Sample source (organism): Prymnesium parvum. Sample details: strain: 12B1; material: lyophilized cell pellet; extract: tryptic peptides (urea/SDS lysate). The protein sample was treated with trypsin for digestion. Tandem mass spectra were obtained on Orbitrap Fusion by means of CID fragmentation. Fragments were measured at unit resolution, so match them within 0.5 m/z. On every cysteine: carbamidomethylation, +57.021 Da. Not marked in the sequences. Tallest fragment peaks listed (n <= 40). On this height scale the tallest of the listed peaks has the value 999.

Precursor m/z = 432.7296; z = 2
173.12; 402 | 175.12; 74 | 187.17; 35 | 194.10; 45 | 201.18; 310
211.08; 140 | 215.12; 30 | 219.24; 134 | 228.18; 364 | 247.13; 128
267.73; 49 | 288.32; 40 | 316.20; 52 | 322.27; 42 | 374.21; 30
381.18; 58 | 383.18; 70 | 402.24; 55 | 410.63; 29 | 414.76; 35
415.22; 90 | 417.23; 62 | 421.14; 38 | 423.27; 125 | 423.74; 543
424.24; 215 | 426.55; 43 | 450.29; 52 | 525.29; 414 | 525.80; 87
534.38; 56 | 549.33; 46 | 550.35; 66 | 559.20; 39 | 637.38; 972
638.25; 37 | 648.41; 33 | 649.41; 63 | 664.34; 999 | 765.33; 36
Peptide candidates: {"TVDVQFR": "fairly confident, 85%", "VQSDFLR": "doubtful, 5%"}
Modifications: none
Molecular formula: C38H61N11O12
Calculated mass: 863.4501 Da
Precursor error: -6.3 ppm
Bond coverage: 5 of 6
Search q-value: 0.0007
From protein: Plastid lipid-associated protein/fibrillin conserved domain-containing protein (AB1Y20_010466, A0AB34IRK6)
Position in protein: 168-174
Species: Prymnesium parvum
Precursor neutral mass: 863.445 Da
Annotated peaks (first sequence): 175.12 is y1, 322.27 is y2, 450.29 is y3, 549.33 is y4, 664.34 is y5, 201.18 is b2, 316.20 is b3, 415.22 is b4, 525.29 is b5-H2O, 173.12 is a2, 288.32 is a3, 423.74 is parent-H2O^2